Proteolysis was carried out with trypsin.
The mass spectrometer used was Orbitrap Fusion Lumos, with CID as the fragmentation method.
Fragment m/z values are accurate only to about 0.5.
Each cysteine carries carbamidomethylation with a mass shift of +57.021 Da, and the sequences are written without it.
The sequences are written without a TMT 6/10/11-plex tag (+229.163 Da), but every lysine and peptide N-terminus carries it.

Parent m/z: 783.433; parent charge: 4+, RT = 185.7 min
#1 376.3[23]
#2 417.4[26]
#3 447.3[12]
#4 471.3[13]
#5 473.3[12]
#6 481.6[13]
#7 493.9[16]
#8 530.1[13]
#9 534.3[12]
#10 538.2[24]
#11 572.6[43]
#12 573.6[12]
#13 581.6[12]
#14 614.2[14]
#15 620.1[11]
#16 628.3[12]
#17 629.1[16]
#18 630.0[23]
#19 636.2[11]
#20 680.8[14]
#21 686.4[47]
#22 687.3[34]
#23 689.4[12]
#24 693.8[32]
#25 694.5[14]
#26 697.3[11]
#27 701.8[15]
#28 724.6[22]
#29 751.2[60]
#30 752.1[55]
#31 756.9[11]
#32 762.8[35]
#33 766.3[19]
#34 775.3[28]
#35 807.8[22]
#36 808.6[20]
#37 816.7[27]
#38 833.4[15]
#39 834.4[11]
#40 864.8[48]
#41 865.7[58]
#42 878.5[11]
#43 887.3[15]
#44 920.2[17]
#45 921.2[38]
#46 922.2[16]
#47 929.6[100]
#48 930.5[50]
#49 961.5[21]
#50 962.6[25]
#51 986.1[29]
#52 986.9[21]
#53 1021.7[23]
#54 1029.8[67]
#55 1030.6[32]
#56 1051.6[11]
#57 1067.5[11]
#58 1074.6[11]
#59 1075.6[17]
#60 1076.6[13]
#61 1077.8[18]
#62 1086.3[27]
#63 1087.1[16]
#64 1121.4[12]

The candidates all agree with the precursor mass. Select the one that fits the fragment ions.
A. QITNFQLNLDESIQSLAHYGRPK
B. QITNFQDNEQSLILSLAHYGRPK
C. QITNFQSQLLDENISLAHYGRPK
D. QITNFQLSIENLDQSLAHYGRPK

The answer is D. For the b and y ions, the match counts are 14 for A, 13 for B, 17 for C and 19 for D.

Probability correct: 0.99
Annotated peaks:
| m/z | ion |
|---|---|
| 376.3 | y1 |
| 471.3 | b2 |
| 473.3 | y2 |
| 493.9 | y6²⁺ |
| 686.4 | y4 or b4 |
| 751.2 | y11²⁺ |
| 833.4 | b5 |
| 961.5 | b6 |
| 1074.6 | b7 |